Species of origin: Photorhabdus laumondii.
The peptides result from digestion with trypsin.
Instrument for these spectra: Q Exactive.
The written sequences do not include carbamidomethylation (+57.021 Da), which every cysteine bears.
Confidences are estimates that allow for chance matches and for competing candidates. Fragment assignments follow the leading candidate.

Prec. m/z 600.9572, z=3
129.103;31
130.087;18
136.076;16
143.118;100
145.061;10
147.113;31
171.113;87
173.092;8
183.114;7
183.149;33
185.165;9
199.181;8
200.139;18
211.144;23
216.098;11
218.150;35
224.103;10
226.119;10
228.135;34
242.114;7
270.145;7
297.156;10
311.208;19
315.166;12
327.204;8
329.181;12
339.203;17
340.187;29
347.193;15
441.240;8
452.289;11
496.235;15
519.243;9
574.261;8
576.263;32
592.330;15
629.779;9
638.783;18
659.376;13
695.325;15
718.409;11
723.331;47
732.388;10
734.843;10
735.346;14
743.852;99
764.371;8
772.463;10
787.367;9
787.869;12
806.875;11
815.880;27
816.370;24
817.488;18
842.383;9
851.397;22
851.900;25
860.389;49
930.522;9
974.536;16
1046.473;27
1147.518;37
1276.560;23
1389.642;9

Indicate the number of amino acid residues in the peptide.
17 residues long.

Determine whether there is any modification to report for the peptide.
No modification to report.

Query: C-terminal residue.
K, lysine.

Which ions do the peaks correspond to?
y1 +K at 147.113, y2 +A at 218.150, y3 +E at 347.193, y5 +GD at 519.243, y6 +G at 576.263, y7 +F at 723.331, y8 +H at 860.389, y9 +W at 1046.473, y10 +T at 1147.518, y10++ at 574.261, y11 +E at 1276.560, y11++ at 638.783, y12 +L at 1389.642, y12++ at 695.325, y13++ +P at 743.852, y14++ +S at 787.367, y15++ +G at 815.880, y16++ +A at 851.397, b2 +VA at 171.113, b3 +G at 228.135, b4 +S at 315.166, y1-H2O at 129.103, y1-NH3 at 130.087, y3-H2O at 329.181, y8-H2O at 842.383, y11-H2O++ at 629.779, y13-H2O++ at 734.843, y13-NH3++ at 735.346, y15-H2O++ at 806.875, b4-H2O at 297.156, a2 at 143.118, a3 at 200.139, int GS at 145.061, int PL-CO at 183.149, int PL at 211.144, int AGS at 216.098, int GSP-H2O at 224.103, int GSP at 242.114, int PLE at 340.187, int PLET at 441.240, int PLETWH at 764.371, y14++ isotope at 787.869, y15++ isotope at 816.370, y16++ isotope at 851.900

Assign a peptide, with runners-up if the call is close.
VAGSPLETWHFGGDEAK (confidence 99%)

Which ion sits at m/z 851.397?
mz=851.397; ion=y16++; description=the last 16 residues (AGSPLETWHFGGDEAK), charge 2+

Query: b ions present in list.
b2, b3 and b4.